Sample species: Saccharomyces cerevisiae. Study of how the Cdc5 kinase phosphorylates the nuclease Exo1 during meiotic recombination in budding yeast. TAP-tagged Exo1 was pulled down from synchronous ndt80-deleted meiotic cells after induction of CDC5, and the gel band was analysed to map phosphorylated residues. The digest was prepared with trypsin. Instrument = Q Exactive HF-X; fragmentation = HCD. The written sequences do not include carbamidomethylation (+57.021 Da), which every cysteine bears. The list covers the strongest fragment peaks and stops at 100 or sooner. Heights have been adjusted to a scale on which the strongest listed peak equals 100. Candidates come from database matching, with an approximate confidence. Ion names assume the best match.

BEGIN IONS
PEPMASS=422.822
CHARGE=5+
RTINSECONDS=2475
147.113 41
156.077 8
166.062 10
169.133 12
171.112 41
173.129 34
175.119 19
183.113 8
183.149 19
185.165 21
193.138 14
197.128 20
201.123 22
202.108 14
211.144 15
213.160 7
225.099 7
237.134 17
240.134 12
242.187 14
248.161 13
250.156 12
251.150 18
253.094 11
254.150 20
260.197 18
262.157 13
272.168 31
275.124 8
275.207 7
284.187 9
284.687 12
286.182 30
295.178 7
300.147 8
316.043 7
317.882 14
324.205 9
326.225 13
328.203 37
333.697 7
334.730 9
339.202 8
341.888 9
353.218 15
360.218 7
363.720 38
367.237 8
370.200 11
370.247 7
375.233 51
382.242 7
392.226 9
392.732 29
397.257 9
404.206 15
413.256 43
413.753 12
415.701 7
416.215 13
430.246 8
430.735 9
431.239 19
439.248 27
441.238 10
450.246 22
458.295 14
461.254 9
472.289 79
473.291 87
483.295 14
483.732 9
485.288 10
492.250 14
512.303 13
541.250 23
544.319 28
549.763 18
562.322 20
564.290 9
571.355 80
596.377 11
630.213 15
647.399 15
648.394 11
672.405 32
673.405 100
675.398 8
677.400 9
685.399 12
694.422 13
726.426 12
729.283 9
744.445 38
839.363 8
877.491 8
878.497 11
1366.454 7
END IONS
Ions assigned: 147.113 = y1 +K, 260.197 = y2 +L, 397.257 = y3 +H, 647.399 = y5 +HL, 324.205 = y5^2, 392.732 = y6^2 +H, 262.157 = y6^3, 450.246 = y7^2 +D, 370.247 = b3 +KQI, 492.250 = b8^2, 549.763 = b9^2 +D, 242.187 = y2-H2O, 441.238 = y7-H2O^2, 240.134 = b2-NH3, 353.218 = b3-NH3, 295.178 = b5-NH3^2, 541.250 = b9-NH3^2
Suggested sequence: KQIVHFDDDIDHHLHLK (confidence 90%)
Theoretical neutral mass: 2109.0756 Da; Explained intensity: 15%; Bond coverage: 9 of 16; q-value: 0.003; Organism: Saccharomyces cerevisiae; Neutral mass: 2109.074 Da